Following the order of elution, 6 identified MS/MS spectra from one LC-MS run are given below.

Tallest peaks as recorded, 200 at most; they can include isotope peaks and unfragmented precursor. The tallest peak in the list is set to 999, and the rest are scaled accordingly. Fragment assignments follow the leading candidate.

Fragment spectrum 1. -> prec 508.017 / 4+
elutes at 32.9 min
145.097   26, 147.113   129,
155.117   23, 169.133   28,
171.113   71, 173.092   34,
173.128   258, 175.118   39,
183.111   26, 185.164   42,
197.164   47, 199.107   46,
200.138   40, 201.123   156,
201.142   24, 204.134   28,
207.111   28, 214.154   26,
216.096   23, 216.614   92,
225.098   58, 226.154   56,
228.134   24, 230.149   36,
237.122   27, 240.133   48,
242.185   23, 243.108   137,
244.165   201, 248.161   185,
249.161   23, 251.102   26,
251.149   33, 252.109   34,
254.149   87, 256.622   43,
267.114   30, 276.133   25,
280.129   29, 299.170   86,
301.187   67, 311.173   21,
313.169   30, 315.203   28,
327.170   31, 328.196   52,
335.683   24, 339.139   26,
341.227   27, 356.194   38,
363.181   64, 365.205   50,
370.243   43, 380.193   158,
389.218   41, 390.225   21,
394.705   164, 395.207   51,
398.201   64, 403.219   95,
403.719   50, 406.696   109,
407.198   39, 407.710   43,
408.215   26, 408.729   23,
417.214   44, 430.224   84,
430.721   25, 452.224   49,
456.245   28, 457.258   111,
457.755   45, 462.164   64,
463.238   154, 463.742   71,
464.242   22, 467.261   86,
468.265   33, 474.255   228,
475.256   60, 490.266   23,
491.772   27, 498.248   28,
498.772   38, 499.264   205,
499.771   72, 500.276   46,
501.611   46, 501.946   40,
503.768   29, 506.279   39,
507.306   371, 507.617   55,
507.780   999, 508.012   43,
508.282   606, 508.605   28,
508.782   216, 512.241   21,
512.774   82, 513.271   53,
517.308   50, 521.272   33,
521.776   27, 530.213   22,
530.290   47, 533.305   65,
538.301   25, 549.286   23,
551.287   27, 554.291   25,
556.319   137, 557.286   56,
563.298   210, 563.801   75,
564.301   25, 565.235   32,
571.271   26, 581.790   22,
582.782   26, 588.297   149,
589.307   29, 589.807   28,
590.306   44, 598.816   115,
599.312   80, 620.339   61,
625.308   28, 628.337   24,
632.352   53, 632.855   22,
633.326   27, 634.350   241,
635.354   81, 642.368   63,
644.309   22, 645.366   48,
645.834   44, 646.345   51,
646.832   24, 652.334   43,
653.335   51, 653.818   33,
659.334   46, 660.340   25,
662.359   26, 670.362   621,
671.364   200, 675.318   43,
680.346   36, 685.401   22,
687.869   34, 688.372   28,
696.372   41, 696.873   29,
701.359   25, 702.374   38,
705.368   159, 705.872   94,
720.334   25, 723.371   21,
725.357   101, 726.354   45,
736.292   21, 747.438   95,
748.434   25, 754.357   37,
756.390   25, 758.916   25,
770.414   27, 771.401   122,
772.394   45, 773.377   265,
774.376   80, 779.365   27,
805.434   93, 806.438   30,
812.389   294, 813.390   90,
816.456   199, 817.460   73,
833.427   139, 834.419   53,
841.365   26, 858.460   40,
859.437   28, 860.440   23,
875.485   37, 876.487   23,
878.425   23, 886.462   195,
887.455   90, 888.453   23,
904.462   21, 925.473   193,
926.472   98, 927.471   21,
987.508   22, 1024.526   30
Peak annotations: 147.113 is y1, 216.096 is internal ASG, 230.149 is y2-H2O, 248.161 is y2, 327.170 is b7-NH3^2, 335.683 is b7^2, 339.139 is internal SHN, 341.227 is b3, 363.181 is y6^2, 406.696 is y7^2, 407.198 is y7^2+i, 417.214 is b8^2, 452.224 is internal ISHN, 456.245 is y4-H2O, 463.238 is y8^2, 463.742 is y8^2+i, 464.242 is y8^2+2i, 474.255 is y4, 475.256 is y4+i, 512.774 is y9^2, 513.271 is y9^2+i, 554.291 is y10-H2O^2, 556.319 is b6, 563.298 is y10^2, 563.801 is y10^2+i, 564.301 is y10^2+2i, 571.271 is y5-NH3, 588.297 is y5, 590.306 is y11-NH3^2, 598.816 is y11^2, 599.312 is y11^2+i, 642.368 is a7, 653.335 is b7-NH3, 670.362 is b7, 671.364 is b7+i, 680.346 is y12^2, 725.357 is y6, 805.434 is a8, 806.438 is a8+i, 812.389 is y7, 813.390 is y7+i, 833.427 is b8, 904.462 is b9, 925.473 is y8, 926.472 is y8+i, 927.471 is y8+2i, 987.508 is b10-H2O
Candidates, best first:
- LARASGNYATVISHNPETK | 99%
Chemical formula: C87H141N27O29; Bond coverage: 13 of 18; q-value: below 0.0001; Neutral mass: 2028.039 Da
Looks chimeric with: KLNESQAPK (2+), giving 242.185 is b2, 244.165 is y2, 315.203 is y3, 530.290 is y5, 659.334 is y6, 771.401 is b7, 773.377 is y7, 886.462 is y8

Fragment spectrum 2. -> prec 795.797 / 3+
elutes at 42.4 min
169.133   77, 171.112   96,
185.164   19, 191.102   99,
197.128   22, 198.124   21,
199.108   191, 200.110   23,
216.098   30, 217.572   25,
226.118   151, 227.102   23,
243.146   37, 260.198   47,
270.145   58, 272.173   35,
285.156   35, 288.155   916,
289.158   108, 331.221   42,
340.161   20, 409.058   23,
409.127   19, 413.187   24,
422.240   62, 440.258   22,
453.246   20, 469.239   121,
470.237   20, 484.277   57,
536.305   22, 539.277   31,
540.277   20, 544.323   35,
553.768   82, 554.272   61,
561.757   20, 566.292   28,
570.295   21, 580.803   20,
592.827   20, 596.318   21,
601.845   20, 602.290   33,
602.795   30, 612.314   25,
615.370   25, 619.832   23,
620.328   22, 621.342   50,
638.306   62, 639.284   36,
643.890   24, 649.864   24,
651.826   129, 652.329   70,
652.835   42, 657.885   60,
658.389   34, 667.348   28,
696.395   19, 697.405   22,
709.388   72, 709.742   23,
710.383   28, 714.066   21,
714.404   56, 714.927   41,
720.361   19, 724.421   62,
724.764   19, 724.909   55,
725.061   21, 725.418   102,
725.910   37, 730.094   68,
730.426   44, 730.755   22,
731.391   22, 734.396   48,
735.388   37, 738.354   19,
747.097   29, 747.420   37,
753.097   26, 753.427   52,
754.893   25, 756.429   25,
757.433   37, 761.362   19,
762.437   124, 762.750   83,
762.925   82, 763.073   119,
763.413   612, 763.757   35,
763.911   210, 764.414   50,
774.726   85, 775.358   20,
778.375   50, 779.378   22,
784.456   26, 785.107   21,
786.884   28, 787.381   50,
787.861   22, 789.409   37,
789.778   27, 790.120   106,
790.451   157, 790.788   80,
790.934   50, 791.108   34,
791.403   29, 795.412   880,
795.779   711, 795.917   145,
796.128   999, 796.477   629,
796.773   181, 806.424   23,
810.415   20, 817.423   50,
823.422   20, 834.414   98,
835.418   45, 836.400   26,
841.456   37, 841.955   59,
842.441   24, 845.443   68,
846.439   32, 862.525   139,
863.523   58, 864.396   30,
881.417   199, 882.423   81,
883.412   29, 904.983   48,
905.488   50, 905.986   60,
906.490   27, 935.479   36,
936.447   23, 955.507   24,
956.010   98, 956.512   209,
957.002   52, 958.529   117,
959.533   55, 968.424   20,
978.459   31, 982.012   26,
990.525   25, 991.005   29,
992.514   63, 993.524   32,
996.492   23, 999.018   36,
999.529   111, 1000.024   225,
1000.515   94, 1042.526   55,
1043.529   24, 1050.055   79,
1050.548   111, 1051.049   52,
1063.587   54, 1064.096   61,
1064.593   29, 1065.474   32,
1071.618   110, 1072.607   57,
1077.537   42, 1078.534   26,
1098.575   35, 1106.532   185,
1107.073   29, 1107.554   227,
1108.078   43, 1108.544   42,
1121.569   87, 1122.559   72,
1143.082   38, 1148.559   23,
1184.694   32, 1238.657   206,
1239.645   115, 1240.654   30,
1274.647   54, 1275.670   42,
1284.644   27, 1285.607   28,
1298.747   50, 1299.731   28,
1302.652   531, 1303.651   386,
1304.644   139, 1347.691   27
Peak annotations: 185.164 is a2, 260.198 is y2, 536.305 is y9^2, 544.323 is b9^2, 592.827 is b10-NH3^2, 621.342 is b5, 649.864 is y11^2, 657.885 is b11^2, 658.389 is b11^2+i, 731.391 is y6, 753.427 is y13-H2O^2, 762.437 is y13^2, 789.778 is prec-H2O^3, 790.120 is prec-NH3^3, 790.451 is prec-NH3^3+i, 790.788 is prec-NH3^3+2i, 845.443 is y7, 862.525 is b7, 863.523 is b7+i, 958.529 is y8, 959.533 is y8+i, 1063.587 is b18^2, 1064.096 is b18^2+i, 1064.593 is b18^2+2i, 1071.618 is y9, 1184.694 is y10, 1298.747 is y11
Candidates, best first:
- VLHRDLKPQNLLINERGELK | 90%
Chemical formula: C105H181N33O30; Bond coverage: 9 of 19; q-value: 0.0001; Neutral mass: 2384.369 Da
Looks chimeric with: GGKPEPPAM[Oxidation]PQPVPTA (2+), giving 191.102 is y2, 243.146 is b3, 288.155 is y3, 469.239 is b5, 484.277 is y5, 566.292 is b6, 709.388 is y7, 881.417 is b9, 1106.532 is b11, 1121.569 is y11, 1302.652 is b13

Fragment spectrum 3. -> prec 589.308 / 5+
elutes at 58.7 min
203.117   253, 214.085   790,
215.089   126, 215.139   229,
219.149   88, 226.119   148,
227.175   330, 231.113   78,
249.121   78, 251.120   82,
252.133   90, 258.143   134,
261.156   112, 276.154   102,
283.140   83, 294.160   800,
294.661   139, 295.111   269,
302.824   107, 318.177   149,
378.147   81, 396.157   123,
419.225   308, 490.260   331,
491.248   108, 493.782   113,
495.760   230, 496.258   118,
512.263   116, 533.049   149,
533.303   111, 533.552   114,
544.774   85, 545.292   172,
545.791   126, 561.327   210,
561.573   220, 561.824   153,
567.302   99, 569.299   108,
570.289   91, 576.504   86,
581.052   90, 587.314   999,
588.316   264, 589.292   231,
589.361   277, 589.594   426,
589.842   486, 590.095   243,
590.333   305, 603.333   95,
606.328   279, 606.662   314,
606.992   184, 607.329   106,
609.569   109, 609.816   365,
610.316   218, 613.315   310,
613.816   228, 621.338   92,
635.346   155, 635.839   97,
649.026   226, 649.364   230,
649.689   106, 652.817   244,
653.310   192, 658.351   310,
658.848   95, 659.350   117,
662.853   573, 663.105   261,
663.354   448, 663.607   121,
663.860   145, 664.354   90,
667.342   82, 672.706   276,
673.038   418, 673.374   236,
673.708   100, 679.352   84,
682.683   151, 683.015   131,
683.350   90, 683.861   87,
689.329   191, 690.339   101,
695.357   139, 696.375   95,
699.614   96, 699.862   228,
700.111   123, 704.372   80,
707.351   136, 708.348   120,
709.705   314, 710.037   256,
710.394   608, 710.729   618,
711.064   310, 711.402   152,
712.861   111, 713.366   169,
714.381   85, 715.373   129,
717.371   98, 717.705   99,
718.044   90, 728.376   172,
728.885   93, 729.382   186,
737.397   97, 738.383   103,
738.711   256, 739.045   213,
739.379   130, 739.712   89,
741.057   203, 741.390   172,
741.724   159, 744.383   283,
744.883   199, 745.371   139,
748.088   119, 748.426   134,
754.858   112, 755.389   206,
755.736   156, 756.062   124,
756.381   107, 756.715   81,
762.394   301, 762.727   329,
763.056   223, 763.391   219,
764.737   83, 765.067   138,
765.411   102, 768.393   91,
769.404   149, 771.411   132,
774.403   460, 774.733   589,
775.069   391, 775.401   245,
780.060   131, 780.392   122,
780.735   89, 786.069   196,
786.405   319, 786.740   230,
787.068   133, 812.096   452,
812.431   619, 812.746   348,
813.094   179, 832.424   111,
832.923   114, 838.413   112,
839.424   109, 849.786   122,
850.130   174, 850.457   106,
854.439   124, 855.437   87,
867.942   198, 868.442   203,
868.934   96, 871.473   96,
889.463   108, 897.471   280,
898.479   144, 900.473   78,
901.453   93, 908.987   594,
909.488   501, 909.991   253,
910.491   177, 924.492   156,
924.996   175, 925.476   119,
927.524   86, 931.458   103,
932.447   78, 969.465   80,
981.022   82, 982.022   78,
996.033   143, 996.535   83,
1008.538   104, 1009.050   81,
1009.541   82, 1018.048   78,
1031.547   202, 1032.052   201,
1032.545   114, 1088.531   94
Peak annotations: 231.113 is b2-CH4SO, 261.156 is y2, 294.160 is y6^2, 294.661 is y6^2+i, 295.111 is b2, 318.177 is y3, 378.147 is b3-H2O, 396.157 is b3, 419.225 is y4, 490.260 is y5, 569.299 is y6-H2O, 570.289 is y6-NH3, 576.504 is prec-CH4SO^5, 587.314 is y6, 588.316 is y6+i, 613.315 is y13^2, 613.816 is y13^2+i, 635.346 is b11^2, 658.351 is y7, 659.350 is internal PIWYV, 662.853 is y14^2, 663.354 is y14^2+i, 663.860 is y14^2+2i, 679.352 is b6, 682.683 is b17^3, 683.015 is b17^3+i, 683.350 is b17^3+2i, 709.705 is y20^3, 710.037 is y20^3+i, 728.376 is b12^2, 729.382 is y8, 738.711 is b19^3, 739.045 is b19^3+i, 739.379 is b19^3+2i, 739.712 is b19^3+3i, 744.383 is y15^2, 744.883 is y15^2+i, 755.389 is y21^3, 762.394 is b20^3, 762.727 is b20^3+i, 763.056 is b20^3+2i, 763.391 is b20^3+3i, 774.403 is y22^3, 774.733 is y22^3+i, 775.069 is y22^3+2i, 775.401 is y22^3+3i, 786.069 is b21^3, 786.405 is b21^3+i, 786.740 is b21^3+2i, 787.068 is b21^3+3i, 812.096 is y23^3, 812.431 is y23^3+i, 849.786 is y24^3, 897.471 is y10, 898.479 is y10+i
Candidates, best first:
- FM[Oxidation]TLLGHSRPIWYVGRDPAAAPATGNK | 99%
Chemical formula: C133H204N38O36S; Bond coverage: 18 of 26; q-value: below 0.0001; Taxon: Mus musculus; Neutral mass: 2941.504 Da

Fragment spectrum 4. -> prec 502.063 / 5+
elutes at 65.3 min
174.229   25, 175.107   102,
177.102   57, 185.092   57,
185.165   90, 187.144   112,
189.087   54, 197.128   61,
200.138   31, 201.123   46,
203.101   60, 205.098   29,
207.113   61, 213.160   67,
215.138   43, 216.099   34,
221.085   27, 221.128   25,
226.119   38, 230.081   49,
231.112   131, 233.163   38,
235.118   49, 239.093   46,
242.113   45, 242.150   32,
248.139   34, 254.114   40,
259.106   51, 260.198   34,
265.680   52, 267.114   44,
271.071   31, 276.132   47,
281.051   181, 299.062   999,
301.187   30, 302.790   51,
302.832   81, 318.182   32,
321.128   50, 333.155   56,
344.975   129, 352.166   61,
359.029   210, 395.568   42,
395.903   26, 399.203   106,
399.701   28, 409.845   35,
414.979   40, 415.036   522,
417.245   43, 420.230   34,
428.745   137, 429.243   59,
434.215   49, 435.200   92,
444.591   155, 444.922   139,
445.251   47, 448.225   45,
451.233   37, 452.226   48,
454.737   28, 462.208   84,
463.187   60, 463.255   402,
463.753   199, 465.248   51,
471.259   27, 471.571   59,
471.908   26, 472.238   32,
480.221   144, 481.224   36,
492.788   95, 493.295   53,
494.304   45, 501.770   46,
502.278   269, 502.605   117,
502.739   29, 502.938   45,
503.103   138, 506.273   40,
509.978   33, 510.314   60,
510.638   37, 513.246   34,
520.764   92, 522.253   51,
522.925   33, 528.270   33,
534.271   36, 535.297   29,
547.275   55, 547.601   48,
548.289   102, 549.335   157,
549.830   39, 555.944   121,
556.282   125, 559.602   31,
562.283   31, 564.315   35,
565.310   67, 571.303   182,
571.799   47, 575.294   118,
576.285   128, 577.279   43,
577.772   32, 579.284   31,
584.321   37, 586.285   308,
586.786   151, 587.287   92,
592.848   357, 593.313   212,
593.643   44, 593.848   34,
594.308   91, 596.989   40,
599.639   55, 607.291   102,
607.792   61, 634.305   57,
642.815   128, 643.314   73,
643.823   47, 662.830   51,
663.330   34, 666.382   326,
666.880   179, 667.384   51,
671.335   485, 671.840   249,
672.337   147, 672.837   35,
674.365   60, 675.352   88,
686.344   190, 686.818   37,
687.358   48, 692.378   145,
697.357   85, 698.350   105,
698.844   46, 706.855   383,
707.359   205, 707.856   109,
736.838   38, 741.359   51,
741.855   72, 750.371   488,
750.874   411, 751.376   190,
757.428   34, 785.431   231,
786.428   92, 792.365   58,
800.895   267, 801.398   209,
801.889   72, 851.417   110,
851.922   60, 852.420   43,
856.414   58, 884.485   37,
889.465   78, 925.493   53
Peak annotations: 216.099 is internal SAG, 242.150 is internal AGI, 248.139 is a2, 259.106 is b2-NH3, 265.680 is y4^2, 276.132 is b2, 318.182 is internal GFI, 333.155 is b3, 352.166 is internal FGF, 452.226 is a4, 454.737 is y7-NH3^2, 462.208 is b4-H2O, 463.255 is y7^2, 463.753 is y7^2+i, 465.248 is internal FGFI, 471.571 is y12^3, 471.908 is y12^3+i, 472.238 is y12^3+2i, 480.221 is b4, 481.224 is b4+i, 520.764 is y8^2, 534.271 is y14^3, 565.310 is a5, 575.294 is b5-H2O, 576.285 is b5-NH3, 577.279 is y9-H2O^2, 577.772 is y9-NH3^2, 586.285 is y9^2, 586.786 is y9^2+i, 587.287 is y9^2+2i, 593.313 is b5, 634.305 is y10-NH3^2, 662.830 is y11-NH3^2, 663.330 is y11-NH3^2+i, 671.335 is y11^2, 671.840 is y11^2+i, 672.337 is y11^2+2i, 672.837 is y11^2+3i, 674.365 is b6-H2O, 675.352 is b6-NH3, 692.378 is b6, 698.350 is y12-NH3^2, 706.855 is y12^2, 707.359 is y12^2+i, 707.856 is y12^2+2i, 741.359 is y13-H2O^2, 741.855 is y13-NH3^2, 750.371 is y13^2, 750.874 is y13^2+i, 751.376 is y13^2+2i, 800.895 is y14^2, 801.398 is y14^2+i, 851.417 is y15^2, 851.922 is y15^2+i, 852.420 is y15^2+2i, 925.493 is y7
Candidates, best first:
- QFGFIVLTTSAGIMDHEEARRK | 99%
Chemical formula: C110H176N32O33S; Bond coverage: 14 of 21; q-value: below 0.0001; Taxon: Mus musculus; Neutral mass: 2505.279 Da

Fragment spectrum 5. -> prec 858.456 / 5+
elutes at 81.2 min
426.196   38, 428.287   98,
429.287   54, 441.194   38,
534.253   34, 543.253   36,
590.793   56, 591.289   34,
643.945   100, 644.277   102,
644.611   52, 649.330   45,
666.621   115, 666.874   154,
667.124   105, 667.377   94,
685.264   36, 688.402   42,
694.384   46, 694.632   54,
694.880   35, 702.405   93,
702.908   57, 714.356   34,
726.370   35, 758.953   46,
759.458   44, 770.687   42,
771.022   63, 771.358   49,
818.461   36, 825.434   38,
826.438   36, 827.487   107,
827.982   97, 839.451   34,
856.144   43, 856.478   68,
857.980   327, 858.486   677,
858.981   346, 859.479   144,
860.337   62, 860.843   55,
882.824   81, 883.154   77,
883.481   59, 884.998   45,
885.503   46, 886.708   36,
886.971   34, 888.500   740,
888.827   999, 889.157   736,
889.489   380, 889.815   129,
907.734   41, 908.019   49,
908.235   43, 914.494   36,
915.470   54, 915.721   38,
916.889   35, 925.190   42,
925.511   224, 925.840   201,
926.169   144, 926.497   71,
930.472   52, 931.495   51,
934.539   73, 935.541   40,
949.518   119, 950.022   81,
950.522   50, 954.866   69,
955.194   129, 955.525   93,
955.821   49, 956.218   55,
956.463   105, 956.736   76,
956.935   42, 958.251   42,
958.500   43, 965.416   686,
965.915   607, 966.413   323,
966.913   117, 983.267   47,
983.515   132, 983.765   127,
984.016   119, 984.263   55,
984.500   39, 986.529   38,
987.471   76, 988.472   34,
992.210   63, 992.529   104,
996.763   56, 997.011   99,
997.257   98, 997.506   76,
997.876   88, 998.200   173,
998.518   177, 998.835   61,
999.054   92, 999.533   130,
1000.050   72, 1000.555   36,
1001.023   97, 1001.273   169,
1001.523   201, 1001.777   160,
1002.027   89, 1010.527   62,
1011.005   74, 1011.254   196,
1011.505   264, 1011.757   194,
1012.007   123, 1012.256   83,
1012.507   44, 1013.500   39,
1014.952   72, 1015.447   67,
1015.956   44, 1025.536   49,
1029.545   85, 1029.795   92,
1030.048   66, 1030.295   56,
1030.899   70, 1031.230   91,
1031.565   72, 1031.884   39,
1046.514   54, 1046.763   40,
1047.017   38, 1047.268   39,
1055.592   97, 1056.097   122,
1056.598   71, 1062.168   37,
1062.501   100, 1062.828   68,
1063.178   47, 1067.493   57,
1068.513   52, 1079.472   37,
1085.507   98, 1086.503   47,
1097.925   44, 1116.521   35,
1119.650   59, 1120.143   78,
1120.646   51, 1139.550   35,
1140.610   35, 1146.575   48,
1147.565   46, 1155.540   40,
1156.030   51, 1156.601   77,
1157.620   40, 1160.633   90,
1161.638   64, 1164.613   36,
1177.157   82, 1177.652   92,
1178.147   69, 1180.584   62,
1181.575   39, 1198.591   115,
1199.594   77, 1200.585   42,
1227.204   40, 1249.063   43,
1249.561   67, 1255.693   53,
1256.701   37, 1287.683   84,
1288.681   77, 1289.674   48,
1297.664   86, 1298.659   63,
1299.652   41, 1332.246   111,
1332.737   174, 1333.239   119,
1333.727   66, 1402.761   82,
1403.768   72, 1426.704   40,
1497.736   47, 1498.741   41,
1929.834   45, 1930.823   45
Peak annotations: 441.194 is internal TMAH, 534.253 is b11-H2O^2, 543.253 is b11^2, 590.793 is b12-H2O^2, 649.330 is b13^2, 667.377 is internal PNVDKL, 702.405 is y12^2, 702.908 is y12^2+i, 758.953 is y13^2, 759.458 is y13^2+i, 827.487 is y14^2, 827.982 is y14^2+i, 856.144 is y22^3, 856.478 is y22^3+i, 884.998 is y15^2, 885.503 is y15^2+i, 888.500 is y23^3, 888.827 is y23^3+i, 889.157 is y23^3+2i, 889.489 is y23^3+3i, 949.518 is y16^2, 950.022 is y16^2+i, 950.522 is y16^2+2i, 954.866 is y25^3, 955.194 is y25^3+i, 955.525 is y25^3+2i, 997.876 is y26^3, 999.054 is y17^2, 1030.899 is y27^3, 1031.230 is y27^3+i, 1031.565 is y27^3+2i, 1055.592 is y18^2, 1056.097 is y18^2+i, 1056.598 is y18^2+2i, 1067.493 is b11-H2O, 1085.507 is b11, 1086.503 is b11+i, 1119.650 is y19^2, 1120.143 is y19^2+i, 1120.646 is y19^2+2i, 1177.157 is y20^2, 1177.652 is y20^2+i, 1178.147 is y20^2+2i, 1180.584 is b12-H2O, 1198.591 is b12, 1199.594 is b12+i, 1297.664 is b13, 1298.659 is b13+i, 1299.652 is b13+2i, 1332.246 is y23^2, 1332.737 is y23^2+i, 1333.239 is y23^2+2i, 1426.704 is b14, 1497.736 is b15, 1498.741 is b15+i
Candidates, best first:
- SSLATMAHAQSLVEAQPNVDKLVEDHLAVQSLIRAYQVR | 90%
Chemical formula: C186H307N55O59S; Bond coverage: 16 of 38; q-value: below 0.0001; Neutral mass: 4287.244 Da

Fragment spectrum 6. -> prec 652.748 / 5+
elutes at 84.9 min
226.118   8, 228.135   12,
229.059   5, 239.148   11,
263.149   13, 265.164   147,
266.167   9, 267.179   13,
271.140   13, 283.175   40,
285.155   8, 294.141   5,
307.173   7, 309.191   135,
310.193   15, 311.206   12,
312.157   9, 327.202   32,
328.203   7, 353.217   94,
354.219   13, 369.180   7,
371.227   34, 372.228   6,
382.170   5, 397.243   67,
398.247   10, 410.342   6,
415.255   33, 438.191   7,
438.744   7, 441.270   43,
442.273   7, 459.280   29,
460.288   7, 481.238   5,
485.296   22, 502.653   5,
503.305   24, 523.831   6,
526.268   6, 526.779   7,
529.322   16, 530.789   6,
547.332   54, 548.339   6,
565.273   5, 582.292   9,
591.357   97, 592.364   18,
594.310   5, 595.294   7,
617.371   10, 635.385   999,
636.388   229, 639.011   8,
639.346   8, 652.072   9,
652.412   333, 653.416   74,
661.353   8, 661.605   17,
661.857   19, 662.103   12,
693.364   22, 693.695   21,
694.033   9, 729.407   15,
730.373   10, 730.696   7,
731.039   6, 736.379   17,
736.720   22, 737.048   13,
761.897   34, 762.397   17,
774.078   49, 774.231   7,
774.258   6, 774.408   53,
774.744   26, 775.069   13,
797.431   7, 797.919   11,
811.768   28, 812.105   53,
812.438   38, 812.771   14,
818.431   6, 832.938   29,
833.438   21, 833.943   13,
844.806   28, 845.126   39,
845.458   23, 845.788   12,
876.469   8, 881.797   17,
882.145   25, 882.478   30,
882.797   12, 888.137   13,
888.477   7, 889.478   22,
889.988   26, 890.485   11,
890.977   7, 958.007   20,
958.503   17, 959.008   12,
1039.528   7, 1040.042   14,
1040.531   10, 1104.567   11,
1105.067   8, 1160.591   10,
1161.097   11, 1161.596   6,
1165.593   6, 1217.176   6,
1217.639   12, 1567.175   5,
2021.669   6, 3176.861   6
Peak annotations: 312.157 is b3-H2O, 369.180 is b4-H2O, 481.238 is y7^2, 530.789 is y8^2, 582.292 is b6-H2O, 595.294 is y9^2, 639.011 is y15^3, 639.346 is y15^3+i, 693.364 is y16^3, 693.695 is y16^3+i, 694.033 is y16^3+2i, 736.379 is y17^3, 736.720 is y17^3+i, 737.048 is y17^3+2i, 774.078 is y18^3, 774.408 is y18^3+i, 774.744 is y18^3+2i, 797.431 is y12^2, 811.768 is y19^3, 812.105 is y19^3+i, 812.438 is y19^3+2i, 812.771 is y19^3+3i, 832.938 is y13^2, 833.438 is y13^2+i, 833.943 is y13^2+2i, 844.806 is y20^3, 889.478 is y14^2, 958.007 is y15^2, 958.503 is y15^2+i, 959.008 is y15^2+2i, 1039.528 is y16^2, 1160.591 is y18^2, 1161.097 is y18^2+i, 1161.596 is y18^2+2i, 1165.593 is b11-NH3
Candidates, best first:
- ESIGNVQVLLEYHIAYLKEVEQLRMER | 90%
Chemical formula: C145H235N39O44S; Bond coverage: 12 of 26; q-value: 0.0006; Taxon: Mus musculus; Neutral mass: 3258.704 Da

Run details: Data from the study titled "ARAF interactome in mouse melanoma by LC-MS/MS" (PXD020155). Biological source: Mus musculus. The sample: strain: NRAS-mutated mouse melanoma cells; material: cultured melanoma cells; medium: HAM F-12 with 10% fetal bovine serum; extract: anti-ARAF immunoprecipitation, on-bead tryptic digest. Proteolysis was carried out with trypsin. Mass spectrometer Q Exactive HF-X, fragmentation HCD.